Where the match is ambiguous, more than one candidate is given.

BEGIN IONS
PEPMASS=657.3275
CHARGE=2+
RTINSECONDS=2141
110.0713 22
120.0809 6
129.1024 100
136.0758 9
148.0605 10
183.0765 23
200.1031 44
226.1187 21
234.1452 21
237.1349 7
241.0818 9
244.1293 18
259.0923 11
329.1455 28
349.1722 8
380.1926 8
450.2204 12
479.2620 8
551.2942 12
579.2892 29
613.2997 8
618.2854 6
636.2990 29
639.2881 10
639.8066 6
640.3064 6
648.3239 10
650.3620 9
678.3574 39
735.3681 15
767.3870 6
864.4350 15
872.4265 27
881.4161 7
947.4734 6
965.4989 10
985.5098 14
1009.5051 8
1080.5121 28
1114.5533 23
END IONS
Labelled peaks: 234.1452: y2 +KS | 349.1722: y3 +D | 450.2204: y4 +T | 636.2990: y5 +W | 735.3681: y6 +V | 872.4265: y7 +H | 985.5098: y8 +L | 1114.5533: y9 +E | 200.1031: b2 +AQ | 329.1455: b3 +E | 579.2892: b5 +LH | 678.3574: b6 +V | 864.4350: b7 +W | 1080.5121: b9 +TD | 618.2854: y5-H2O | 613.2997: y10-NH3++ | 183.0765: b2-NH3 | 947.4734: b8-H2O | 551.2942: a5 | 650.3620: a6 | 648.3239: p-H2O++ | 237.1349: int. HV | 244.1293: int. DK | 380.1926: int. ELH | 479.2620: int. ELHV | 110.0713: H immonium
Best hit: AQELHVWTDKS
Confidence: 99%
Alternative assignments: none in contention
Modifications: none | Elemental formula: C58H88N16O19 | Calculated monoisotopic mass: 1312.6412 Da | Precursor error: -0.5 ppm | Explained intensity: 68% | Protein: Cytosolic purine 5'-nucleotidase (NT5C2, P49902) | Species: Homo sapiens | Residues the ladder does not order: A1-Q2, K10-S11

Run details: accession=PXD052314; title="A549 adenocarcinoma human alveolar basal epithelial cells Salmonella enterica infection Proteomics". Organisms in this study: Escherichia coli and Homo sapiens. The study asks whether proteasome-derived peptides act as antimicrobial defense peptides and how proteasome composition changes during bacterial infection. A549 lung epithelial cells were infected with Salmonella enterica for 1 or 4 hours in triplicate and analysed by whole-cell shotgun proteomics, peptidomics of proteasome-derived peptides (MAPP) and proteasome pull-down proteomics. Recorded for this sample: strain: A549; material: cells. These are peptides measured without any protease digest. Acquisition: HCD on Orbitrap Exploris 480.